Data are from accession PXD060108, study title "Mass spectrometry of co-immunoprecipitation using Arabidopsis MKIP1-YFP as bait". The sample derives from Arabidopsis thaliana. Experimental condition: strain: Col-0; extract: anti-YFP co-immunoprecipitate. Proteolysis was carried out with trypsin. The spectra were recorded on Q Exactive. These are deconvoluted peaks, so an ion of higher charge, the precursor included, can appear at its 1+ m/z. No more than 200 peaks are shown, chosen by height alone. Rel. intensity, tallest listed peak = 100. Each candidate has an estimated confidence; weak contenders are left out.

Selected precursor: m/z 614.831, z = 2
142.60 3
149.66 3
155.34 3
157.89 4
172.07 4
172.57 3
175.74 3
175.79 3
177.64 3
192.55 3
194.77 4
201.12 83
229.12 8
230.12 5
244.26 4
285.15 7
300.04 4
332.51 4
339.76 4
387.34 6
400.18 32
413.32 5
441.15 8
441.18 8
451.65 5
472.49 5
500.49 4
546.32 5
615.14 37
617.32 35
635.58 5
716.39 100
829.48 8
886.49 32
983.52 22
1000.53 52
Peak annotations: 716.39 y6; 201.12 a2; 1000.53 y9; 617.32 y5; 886.49 y8; 400.18 b4; 983.52 y9-NH3; 829.48 y7; 229.12 b2; 285.15 int(ING); 172.07 int(NG)
Suggested sequence: DINGLVEQNVK - 0.99
Mods: none | Matched intensity: 73% | Cleavages seen: 5 of 10 | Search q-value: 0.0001